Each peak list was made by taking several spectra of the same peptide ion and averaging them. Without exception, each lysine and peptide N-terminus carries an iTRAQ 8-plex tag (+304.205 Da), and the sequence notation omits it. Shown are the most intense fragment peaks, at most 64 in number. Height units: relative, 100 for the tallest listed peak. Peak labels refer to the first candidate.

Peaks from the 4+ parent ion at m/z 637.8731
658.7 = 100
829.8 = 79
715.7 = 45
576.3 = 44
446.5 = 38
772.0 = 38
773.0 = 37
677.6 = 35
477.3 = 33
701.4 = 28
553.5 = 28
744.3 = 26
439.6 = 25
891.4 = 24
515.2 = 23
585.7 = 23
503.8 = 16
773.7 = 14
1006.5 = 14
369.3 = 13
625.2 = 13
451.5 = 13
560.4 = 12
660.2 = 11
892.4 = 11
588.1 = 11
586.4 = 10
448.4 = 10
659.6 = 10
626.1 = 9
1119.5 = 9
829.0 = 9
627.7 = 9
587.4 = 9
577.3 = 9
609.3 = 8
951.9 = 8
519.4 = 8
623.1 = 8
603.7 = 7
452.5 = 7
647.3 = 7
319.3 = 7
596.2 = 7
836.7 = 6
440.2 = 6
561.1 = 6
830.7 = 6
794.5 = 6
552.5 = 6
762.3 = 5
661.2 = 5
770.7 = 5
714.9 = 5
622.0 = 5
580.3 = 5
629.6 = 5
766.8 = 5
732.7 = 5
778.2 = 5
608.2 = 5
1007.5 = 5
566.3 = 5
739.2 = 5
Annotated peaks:
mz,ion
319.3,y3
448.4,y4
519.4,y5
576.3,y6
647.3,y7
794.5,y8
891.4,y9
446.5,y9²⁺
1006.5,y10
503.8,y10²⁺
1119.5,y11
560.4,y11²⁺
369.3,b1²⁺
609.3,b6²⁺
715.7,b8²⁺
772.0,b9²⁺
829.8,b10²⁺
951.9,b12²⁺
577.3,y6 13C
892.4,y9 13C
1007.5,y10 13C
Assignment: KPAVVNVIIDPFAGAESGR 0.99
Mods: only the fixed ones
Monoisotopic mass: 2547.4634 Da
Bonds covered: 11 of 18
Protein: 2-hydroxyacyl-CoA lyase (HACL, Q9LF46)
Organism: Arabidopsis thaliana
Order taken from the database: P2-N6, V7-I8, S17-R19

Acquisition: Taxonomy: Arabidopsis thaliana. Frag. method: CID. Fragment m/z values are accurate only to about 0.5.